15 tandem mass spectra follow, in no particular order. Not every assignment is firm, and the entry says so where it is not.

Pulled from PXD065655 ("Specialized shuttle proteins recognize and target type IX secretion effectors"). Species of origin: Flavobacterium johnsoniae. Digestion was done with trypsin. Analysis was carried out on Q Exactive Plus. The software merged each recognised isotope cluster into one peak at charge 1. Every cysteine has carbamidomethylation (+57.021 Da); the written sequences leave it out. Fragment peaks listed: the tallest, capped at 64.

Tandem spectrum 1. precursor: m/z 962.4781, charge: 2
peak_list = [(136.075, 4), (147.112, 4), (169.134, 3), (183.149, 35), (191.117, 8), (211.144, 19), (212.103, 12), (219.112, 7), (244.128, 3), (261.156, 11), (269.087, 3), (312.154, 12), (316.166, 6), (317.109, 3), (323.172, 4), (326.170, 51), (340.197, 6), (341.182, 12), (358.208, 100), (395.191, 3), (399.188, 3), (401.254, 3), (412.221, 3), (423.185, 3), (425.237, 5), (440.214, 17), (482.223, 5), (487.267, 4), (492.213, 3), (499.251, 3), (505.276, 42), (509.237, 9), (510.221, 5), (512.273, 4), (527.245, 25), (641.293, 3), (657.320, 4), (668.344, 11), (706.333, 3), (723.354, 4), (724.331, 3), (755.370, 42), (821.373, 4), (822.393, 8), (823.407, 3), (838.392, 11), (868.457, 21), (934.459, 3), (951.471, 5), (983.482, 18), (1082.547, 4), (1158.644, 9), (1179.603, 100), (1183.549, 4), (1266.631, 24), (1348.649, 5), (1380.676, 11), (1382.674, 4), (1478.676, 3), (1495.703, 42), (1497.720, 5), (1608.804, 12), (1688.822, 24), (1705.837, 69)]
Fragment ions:
imm(Y) 136.075
y(1) 147.112
internal-PL-CO 183.149
a(2) 191.117
internal-PL 211.144
internal-PN 212.103
b(2) 219.112
y(2)-NH3 244.128
y(2) 261.156
internal-PVD 312.154
b(3) 316.166
internal-DNS 317.109
internal-PLD 326.170
y(3)-H2O 340.197
y(3)-NH3 341.182
y(3) 358.208
internal-SPVD 399.188
internal-PVDI 425.237
internal-PLDN 440.214
y(4)-H2O 487.267
y(4) 505.276
internal-PVDIS 512.273
internal-PLDNS 527.245
b(6)-NH3 641.293
y(5) 668.344
y(6) 755.370
y(7) 868.457
y(8) 983.482
y(9) 1082.547
y(10) 1179.603
y(11) 1266.631
y(12) 1380.676
y(13)-NH3 1478.676
y(13) 1495.703
y(15)-NH3 1688.822
y(15) 1705.837
Best candidate: FAPLDNSPVDISYFPNK (very strong)
Theoretical neutral mass: 1922.9414 Da
Matched intensity: 85%
Neutral mass: 1922.942 Da

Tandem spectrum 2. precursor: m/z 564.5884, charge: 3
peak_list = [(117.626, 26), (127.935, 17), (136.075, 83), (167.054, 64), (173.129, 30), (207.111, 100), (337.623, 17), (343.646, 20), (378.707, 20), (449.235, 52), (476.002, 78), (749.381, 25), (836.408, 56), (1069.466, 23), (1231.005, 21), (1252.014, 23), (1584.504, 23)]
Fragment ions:
imm(Y) 136.075
a(2) 207.111
y(4) 449.235
y(8) 749.381
y(9) 836.408
y(11)-NH3 1069.466
Best candidate: SFDGAQYSSGSGVSSQK (weak)
Neutral mass: 1690.743 Da

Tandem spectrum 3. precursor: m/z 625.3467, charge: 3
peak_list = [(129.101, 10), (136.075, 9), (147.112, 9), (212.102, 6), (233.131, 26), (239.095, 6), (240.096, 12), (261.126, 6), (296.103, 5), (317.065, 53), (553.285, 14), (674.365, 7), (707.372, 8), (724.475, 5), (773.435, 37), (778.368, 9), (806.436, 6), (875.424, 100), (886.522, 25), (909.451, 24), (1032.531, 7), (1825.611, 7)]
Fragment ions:
y(1)-H2O 129.101
y(1) 147.112
internal-PN 212.102
internal-M(ox)L-CO 233.131
internal-M(ox)L 261.126
b(5) 674.365
b(6) 773.435
y(7) 778.368
y(8) 875.424
b(7) 886.522
Best candidate: KM(ox)LVWVILPPNFDASK (strong)
Theoretical neutral mass: 1873.0172 Da
Matched intensity: 60%
Neutral mass: 1873.018 Da

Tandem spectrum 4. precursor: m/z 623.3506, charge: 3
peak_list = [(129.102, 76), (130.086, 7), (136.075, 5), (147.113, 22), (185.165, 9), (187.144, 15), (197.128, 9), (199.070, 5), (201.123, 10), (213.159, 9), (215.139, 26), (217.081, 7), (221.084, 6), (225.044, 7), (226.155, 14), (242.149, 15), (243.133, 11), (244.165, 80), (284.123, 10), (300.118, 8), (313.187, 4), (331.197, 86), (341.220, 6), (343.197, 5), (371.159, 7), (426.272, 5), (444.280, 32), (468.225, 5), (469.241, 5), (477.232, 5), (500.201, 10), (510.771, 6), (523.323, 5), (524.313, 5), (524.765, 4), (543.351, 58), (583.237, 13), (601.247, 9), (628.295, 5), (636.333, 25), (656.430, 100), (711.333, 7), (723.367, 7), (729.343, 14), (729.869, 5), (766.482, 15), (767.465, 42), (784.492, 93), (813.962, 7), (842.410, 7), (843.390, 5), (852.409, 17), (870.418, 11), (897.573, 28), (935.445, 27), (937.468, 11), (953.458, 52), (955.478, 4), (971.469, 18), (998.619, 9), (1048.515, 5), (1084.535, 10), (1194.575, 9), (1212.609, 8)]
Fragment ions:
y(1)-H2O 129.102
y(1)-NH3 130.086
y(1) 147.113
internal-LV-CO 185.165
internal-ES-H2O 199.070
internal-LS 201.123
internal-LV 213.159
a(2) 215.139
internal-ES 217.081
y(2)-H2O 226.155
internal-LQ 242.149
b(2) 243.133
y(2) 244.165
internal-PGE 284.123
y(3)-H2O 313.187
y(3) 331.197
internal-QLV 341.220
internal-TLQ 343.197
y(4)-H2O 426.272
y(4) 444.280
b(9)-H2O^2+ 477.232
internal-PGESE 500.201
y(5) 543.351
internal-PGESET 601.247
b(6)-H2O 636.333
y(6) 656.430
b(7)-H2O 723.367
y(7)-H2O 766.482
y(7)-NH3 767.465
y(7) 784.492
b(8)-H2O 852.409
b(8) 870.418
y(8) 897.573
b(9)-H2O 953.458
b(9) 971.469
y(9) 998.619
b(11) 1212.609
Best candidate: ELKPGESETLQLVLSPK (very strong)
Theoretical neutral mass: 1867.0302 Da
Matched intensity: 81%
Neutral mass: 1867.030 Da

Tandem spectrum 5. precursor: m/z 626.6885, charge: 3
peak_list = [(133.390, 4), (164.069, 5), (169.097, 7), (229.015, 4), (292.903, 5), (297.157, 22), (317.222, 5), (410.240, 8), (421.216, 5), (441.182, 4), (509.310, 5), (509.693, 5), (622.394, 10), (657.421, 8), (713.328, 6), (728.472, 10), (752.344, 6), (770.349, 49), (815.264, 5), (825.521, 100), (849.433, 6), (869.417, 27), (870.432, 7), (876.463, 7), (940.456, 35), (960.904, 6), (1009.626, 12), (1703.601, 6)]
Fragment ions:
internal-PA 169.097
internal-PAQ 297.157
y(3) 317.222
internal-LPAQ 410.240
internal-PAQIV 509.310
internal-PAQIVL 622.394
y(6) 657.421
b(6) 713.328
y(7) 728.472
b(7)-H2O 752.344
b(7) 770.349
y(8) 825.521
b(8) 869.417
b(9)-CH4SO 876.463
b(9) 940.456
y(10) 1009.626
Best candidate: HILM(ox)DSGVALPAQIVLGK (strong)
Theoretical neutral mass: 1877.0445 Da
Matched intensity: 84%
Neutral mass: 1877.044 Da

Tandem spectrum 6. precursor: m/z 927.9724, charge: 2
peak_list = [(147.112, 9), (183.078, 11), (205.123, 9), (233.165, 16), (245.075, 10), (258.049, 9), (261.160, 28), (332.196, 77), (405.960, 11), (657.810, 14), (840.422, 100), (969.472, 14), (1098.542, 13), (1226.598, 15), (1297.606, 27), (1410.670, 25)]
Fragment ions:
a(2) 233.165
b(2) 261.160
b(3) 332.196
y(6) 840.422
y(7) 969.472
y(11) 1410.670
Best candidate: LFALNAQQEPEYLYR (strong)
Theoretical neutral mass: 1853.9312 Da
Matched intensity: 67%
Neutral mass: 1853.930 Da

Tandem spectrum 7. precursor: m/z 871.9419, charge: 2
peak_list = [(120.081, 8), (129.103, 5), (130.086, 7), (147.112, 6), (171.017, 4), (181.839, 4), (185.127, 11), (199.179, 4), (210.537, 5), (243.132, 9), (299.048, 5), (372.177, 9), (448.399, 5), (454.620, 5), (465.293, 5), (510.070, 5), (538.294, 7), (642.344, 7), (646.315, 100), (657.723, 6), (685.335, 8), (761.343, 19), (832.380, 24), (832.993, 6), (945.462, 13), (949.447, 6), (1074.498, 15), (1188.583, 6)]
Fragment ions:
b(2) 185.127
internal-IE 243.132
internal-IEE 372.177
y(6) 646.315
y(7) 761.343
y(8) 832.380
y(9) 945.462
y(10) 1074.498
Best candidate: ALIEELEIADPETGSR (strong)
Theoretical neutral mass: 1741.8734 Da
Matched intensity: 64%
Neutral mass: 1741.869 Da

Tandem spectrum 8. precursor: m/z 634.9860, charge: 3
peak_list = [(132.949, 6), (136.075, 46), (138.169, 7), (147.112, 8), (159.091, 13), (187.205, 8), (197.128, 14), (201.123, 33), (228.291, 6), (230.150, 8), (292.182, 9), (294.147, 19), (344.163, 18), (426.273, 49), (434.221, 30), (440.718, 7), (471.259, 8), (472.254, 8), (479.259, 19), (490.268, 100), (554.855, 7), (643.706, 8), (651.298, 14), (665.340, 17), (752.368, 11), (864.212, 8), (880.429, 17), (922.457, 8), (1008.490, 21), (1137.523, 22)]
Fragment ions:
imm(Y) 136.075
y(1) 147.112
imm(W) 159.091
internal-PV 197.128
a(2) 201.123
y(2)-CH4SO 230.150
y(2) 294.147
internal-PVM(ox) 344.163
y(4)-CH4SO 426.273
b(7)^2+ 440.718
y(4)-H2O 472.254
b(4) 479.259
y(4) 490.268
b(5) 665.340
b(6) 752.368
b(7) 880.429
b(8) 1008.490
b(9) 1137.523
Best candidate: DLIHWSQQEYIPVM(ox)K (very strong)
Theoretical neutral mass: 1901.9346 Da
Matched intensity: 78%
Neutral mass: 1901.936 Da

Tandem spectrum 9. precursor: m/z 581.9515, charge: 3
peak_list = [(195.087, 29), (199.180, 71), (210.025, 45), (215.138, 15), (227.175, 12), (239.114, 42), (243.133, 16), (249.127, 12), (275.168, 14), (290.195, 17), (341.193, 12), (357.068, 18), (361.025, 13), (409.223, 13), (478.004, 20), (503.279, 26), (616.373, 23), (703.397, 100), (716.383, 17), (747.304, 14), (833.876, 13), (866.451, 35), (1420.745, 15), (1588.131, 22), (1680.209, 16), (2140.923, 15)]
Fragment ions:
y(2) 275.168
y(4) 503.279
y(5) 616.373
y(6) 703.397
b(8)-H2O 747.304
y(7) 866.451
Best candidate: GATTDFDGLYSIEVQK (strong)
Theoretical neutral mass: 1742.8363 Da
Matched intensity: 33%
Neutral mass: 1742.833 Da

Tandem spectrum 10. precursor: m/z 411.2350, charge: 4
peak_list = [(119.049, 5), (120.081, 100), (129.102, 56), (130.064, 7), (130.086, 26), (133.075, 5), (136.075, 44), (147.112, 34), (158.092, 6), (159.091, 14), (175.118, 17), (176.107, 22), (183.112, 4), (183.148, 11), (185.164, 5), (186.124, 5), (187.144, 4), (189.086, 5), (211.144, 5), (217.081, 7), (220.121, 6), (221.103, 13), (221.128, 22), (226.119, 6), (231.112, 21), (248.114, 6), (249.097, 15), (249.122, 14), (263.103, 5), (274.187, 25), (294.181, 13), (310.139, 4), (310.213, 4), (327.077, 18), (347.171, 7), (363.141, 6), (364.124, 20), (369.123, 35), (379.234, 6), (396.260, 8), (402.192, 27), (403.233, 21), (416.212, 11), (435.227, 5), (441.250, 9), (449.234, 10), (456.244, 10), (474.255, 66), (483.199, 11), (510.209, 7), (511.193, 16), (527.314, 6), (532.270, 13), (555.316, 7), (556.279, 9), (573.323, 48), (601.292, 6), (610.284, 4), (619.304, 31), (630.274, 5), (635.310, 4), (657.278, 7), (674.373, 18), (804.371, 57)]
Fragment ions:
y(1)-NH3 158.092
y(1) 175.118
b(2)-H2O 226.119
y(2) 274.187
y(3) 403.233
b(4) 416.212
y(8)-NH3^2+ 456.244
y(4) 532.270
y(5)-H2O 601.292
y(5) 619.304
Best candidate: DKTAIGKPLVSEEVR (strong)
Theoretical neutral mass: 1640.9097 Da
Matched intensity: 14%
Neutral mass: 1640.911 Da

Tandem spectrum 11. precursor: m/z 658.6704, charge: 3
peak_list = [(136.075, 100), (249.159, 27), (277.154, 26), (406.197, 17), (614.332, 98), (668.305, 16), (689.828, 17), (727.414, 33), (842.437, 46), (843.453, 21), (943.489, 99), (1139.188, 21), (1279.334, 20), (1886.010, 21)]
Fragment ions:
imm(Y) 136.075
a(2) 249.159
b(2) 277.154
b(3) 406.197
y(4) 614.332
y(5) 727.414
y(6) 842.437
y(7) 943.489
Best candidate: LYEVQGNNLTDIYYLR (strong)
Theoretical neutral mass: 1972.9894 Da
Matched intensity: 79%
Neutral mass: 1972.989 Da

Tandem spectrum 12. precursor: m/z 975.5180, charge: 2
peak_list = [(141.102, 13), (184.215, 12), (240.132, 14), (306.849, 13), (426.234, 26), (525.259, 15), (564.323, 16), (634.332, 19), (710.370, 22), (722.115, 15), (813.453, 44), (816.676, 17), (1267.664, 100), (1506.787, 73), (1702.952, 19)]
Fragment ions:
internal-PAA 240.132
b(5)-H2O 426.234
y(12)^2+ 634.332
y(8) 813.453
y(12) 1267.664
y(15) 1506.787
Best candidate: AAVTTPAAPQQTPAQLAADK (weak)
Neutral mass: 1949.021 Da

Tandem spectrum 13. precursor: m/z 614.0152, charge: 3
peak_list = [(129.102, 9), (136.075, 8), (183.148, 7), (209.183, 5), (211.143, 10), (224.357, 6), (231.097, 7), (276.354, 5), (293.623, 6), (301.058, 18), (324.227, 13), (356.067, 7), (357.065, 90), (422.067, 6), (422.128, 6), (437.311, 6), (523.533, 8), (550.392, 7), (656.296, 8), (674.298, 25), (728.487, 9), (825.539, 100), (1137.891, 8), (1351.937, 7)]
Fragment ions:
y(1)-H2O 129.102
b(2) 231.097
internal-LPL 324.227
internal-LPLL 437.311
internal-PLLLI 550.392
b(6)-H2O 656.296
b(6) 674.298
y(6) 728.487
y(7) 825.539
Best candidate: TESVQEVELPLLLIEK (strong)
Theoretical neutral mass: 1839.0241 Da
Matched intensity: 48%
Neutral mass: 1839.024 Da

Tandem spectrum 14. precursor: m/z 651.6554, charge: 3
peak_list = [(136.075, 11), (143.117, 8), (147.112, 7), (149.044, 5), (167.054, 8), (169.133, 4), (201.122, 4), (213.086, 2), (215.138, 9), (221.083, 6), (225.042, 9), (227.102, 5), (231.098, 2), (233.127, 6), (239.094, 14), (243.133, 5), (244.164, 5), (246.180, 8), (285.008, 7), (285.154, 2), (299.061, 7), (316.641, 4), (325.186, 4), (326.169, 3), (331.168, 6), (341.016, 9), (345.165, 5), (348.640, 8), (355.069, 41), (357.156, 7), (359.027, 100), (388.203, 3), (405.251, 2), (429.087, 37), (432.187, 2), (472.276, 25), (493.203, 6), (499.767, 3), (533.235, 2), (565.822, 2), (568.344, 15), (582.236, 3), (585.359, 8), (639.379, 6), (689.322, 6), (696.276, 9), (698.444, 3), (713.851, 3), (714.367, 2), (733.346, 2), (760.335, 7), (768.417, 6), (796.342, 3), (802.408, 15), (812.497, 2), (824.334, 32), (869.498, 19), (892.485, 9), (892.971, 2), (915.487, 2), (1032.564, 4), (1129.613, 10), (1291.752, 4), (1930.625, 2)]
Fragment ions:
imm(Y) 136.075
y(1) 147.112
y(2) 246.180
internal-GNI 285.154
internal-PEV 326.169
b(5)^2+ 348.640
internal-PYGN 432.187
y(4) 472.276
b(4) 582.236
y(5) 585.359
b(5) 696.276
y(6) 698.444
b(6)-CH4SO 760.335
a(6) 796.342
y(7) 812.497
b(6) 824.334
y(8) 869.498
y(9) 1032.564
y(10) 1129.613
Best candidate: M(ox)RYDNQPYGNILPEVK (very strong)
Theoretical neutral mass: 1951.9462 Da
Matched intensity: 29%
Neutral mass: 1951.944 Da

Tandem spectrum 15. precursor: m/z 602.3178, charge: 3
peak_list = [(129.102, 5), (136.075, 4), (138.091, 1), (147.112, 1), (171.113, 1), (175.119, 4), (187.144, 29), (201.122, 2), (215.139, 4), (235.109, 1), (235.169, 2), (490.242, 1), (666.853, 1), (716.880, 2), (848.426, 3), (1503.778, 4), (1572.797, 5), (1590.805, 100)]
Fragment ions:
y(1) 175.119
a(2) 187.144
internal-IS 201.122
b(2) 215.139
y(13) 1503.778
y(14)-H2O 1572.797
y(14) 1590.805
Best candidate: TISATSIRDEENTVLR (strong)
Theoretical neutral mass: 1803.9327 Da
Matched intensity: 87%
Neutral mass: 1803.932 Da